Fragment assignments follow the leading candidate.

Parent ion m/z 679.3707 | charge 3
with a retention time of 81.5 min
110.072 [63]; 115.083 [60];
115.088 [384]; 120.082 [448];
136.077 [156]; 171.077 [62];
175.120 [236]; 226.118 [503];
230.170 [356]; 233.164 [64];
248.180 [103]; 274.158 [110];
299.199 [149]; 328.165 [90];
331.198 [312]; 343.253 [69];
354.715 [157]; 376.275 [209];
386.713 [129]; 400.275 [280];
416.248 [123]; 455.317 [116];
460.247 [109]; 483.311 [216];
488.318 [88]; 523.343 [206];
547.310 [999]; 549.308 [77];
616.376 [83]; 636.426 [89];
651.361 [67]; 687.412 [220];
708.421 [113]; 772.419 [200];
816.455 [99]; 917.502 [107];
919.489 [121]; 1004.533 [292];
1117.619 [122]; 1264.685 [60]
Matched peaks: 175.12 y1, 488.32 y4, 616.38 y5, 687.41 y6, 816.46 y7, 917.50 y8, 1004.53 y9, 1117.62 y10, 1264.69 y11, 343.25 b1, 400.28 b2, 547.31 b3, 772.42 b5, 919.49 b6, 483.31 b3-CH4SO, 708.42 b5-CH4SO, 226.12 internal PQ, 120.08 imm. F, 230.17 tag ion
Assignment: (+229.16)-LGM(+15.99)PQFLSTEAQSLLR, probability 99%
PTMs: a TMT 6/10/11-plex tag on the N-terminus and oxidation on M3
Formula: C87[13C]4H151N22[15N]O27S
Theoretical neutral mass: 2035.0975 Da
Precursor mass error: -3.5 ppm
Matched intensity: 62%
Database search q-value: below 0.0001
Protein: Ribosomal protein S6 kinase alpha-1 (Rps6ka1, P18653)
Organism: Mus musculus
Precursor neutral mass: 2035.090 Da

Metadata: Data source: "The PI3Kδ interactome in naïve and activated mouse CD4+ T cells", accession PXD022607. The sample analysed here came from Mus musculus. Conditions of this sample: material: CD4+ T cell blasts; extract: streptavidin affinity purification; mixed: p110δ-AviTag vs control pull-down, unstimulated vs TCR-stimulated. Protease for the digest: trypsin. The spectra come from Q Exactive Plus, and fragmentation was by HCD.